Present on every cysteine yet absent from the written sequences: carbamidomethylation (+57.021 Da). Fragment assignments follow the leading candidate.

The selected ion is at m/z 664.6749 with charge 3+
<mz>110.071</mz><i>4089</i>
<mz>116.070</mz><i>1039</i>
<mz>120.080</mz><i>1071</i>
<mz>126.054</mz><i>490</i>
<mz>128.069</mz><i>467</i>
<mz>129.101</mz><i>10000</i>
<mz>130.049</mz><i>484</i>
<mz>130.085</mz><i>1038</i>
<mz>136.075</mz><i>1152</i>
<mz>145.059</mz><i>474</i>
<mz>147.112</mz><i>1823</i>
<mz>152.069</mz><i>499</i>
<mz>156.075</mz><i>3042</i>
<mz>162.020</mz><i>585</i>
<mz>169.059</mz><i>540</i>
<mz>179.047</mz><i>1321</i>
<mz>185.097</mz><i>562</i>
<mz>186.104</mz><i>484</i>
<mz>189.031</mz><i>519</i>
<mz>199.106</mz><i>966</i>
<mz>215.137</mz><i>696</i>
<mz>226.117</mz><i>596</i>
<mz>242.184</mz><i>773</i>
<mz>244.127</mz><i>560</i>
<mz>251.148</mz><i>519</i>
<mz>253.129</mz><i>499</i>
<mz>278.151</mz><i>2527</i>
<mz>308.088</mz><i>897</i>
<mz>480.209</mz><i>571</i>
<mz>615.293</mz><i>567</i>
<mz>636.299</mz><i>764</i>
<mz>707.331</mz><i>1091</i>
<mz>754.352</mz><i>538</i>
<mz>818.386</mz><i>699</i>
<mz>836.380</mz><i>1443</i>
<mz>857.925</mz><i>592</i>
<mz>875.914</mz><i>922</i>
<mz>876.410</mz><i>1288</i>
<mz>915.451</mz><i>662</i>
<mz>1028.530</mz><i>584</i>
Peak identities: 147.112 (y1 +K) | 278.151 (y2 +M) | 480.209 (y4 +SD) | 636.299 (y6 +GV) | 707.331 (y7 +A) | 836.380 (y8 +E) | 754.352 (y13 2+) | 875.914 (y15 2+ +DK) | 242.184 (b2 +LK) | 915.451 (b7) | 1028.530 (b8 +L) | 857.925 (b15 2+) | 129.101 (y1-H2O) | 130.085 (y1-NH3) | 226.117 (int(GVS-H2O)) | 244.127 (int(GVS)) | 876.410 (y15 2+ M+1)
Interpretation: LKDKWDELKEAGVSDMK
Confidence: 0.99
PTMs: none | Formula: C87H142N22O29S | Calculated mass: 1991.0034 Da | Share of listed intensity explained: 54% | Bonds covered: 10 of 16 | Source protein: Podocalyxin (PODXL, O00592) | Organism: Homo sapiens | Stretches of unproven order: L1-K2, D3-K4, W5-E7, G12-V13, S14-D15

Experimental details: This sample is of Homo sapiens origin. Sample details: material: urine; clinical group: healthy; extract: endogenous peptide fraction (ultrafiltrate); fraction: fraction 7-9; method: LC-MS/MS, Q Exactive. These are HCD spectra.